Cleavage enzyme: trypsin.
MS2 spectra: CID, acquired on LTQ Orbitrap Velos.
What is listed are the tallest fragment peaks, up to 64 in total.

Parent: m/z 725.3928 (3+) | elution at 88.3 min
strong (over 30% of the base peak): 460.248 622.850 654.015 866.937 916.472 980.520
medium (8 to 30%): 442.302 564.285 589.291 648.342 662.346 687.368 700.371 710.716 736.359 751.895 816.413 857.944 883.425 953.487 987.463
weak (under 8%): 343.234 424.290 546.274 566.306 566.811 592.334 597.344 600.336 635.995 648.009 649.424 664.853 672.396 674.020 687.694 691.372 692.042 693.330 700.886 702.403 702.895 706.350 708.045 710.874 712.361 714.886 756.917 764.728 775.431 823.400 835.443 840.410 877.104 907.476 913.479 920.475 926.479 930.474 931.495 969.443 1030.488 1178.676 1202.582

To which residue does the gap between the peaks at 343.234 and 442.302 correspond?
The interval measures 99.068 and matches valine (V), residue mass 99.068.

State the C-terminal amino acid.
Arginine, R.

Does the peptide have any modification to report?
None to report.

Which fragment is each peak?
[(662.346, "y6"), (775.431, "y7 +L"), (566.306, "y10^2 +REA"), (622.850, "y11^2 +I"), (687.368, "y12^2 +E"), (751.895, "y13^2 +E"), (816.413, "y14^2 +E"), (866.937, "y15^2 +T"), (916.472, "y16^2 +V"), (980.520, "y17^2 +K"), (654.015, "y17^3"), (343.234, "b3 +TLK"), (442.302, "b4 +V"), (672.396, "b6 +TE"), (930.474, "b8 +EE"), (600.336, "b10^2 +IR"), (664.853, "b11^2 +E"), (700.371, "b12^2 +A"), (756.917, "b13^2 +L"), (857.944, "b15^2 +SD"), (907.476, "y16-18^2"), (424.290, "b4-18"), (691.372, "b12-18^2"), (566.811, "y10^2 isotope")]

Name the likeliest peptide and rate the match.
TLKVTEEEIREALSDTIAR - 99%